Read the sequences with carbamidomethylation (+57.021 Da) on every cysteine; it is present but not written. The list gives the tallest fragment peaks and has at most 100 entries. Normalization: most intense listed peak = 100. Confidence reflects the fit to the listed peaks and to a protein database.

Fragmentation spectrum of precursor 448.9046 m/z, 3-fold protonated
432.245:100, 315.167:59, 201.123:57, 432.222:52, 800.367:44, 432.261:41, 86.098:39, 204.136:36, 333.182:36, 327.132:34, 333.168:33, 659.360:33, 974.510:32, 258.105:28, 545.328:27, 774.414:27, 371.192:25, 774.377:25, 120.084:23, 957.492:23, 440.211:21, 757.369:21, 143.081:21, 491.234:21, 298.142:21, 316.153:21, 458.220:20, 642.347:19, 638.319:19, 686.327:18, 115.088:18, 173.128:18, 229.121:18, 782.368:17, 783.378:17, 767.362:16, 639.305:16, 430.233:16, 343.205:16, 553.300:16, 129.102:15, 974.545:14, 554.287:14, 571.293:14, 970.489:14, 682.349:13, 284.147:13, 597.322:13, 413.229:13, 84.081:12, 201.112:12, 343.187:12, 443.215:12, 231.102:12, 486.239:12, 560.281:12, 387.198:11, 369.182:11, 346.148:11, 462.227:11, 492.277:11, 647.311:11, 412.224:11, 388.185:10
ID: AADISLDNLVEGK
Probability: 90%
Modified residues: none; Calculated mass: 1343.6933 Da; Matched intensity: 56%; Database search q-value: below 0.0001; Protein: TP53-binding protein 1 (TP53BP1, Q12888); Species: Homo sapiens; Measured neutral mass: 1343.692 Da
Peak labels: 204.136 y2 | 333.182 y3 | 432.245 y4 | 545.328 y5 | 659.360 y6 | 774.414 y7 | 974.510 y9 | 143.081 b2 | 258.105 b3 | 371.192 b4 | 458.220 b5 | 686.327 b7 | 800.367 b8 | 129.102 y1-H2O | 315.167 y3-H2O | 316.153 y3-NH3 | 642.347 y6-NH3 | 757.369 y7-NH3 | 957.492 y9-NH3 | 440.211 b5-H2O | 553.300 b6-H2O | 782.368 b8-H2O | 115.088 a2 | 173.128 internal IS-CO | 201.123 internal IS | 84.081 K-NH3 immonium | 86.098 L/I immonium

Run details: Organism of origin: Homo sapiens. Sample conditions: material: induced pluripotent stem cells; strain: 32R1-P32. Protease used: trypsin. The measurements were made on TripleTOF 5600.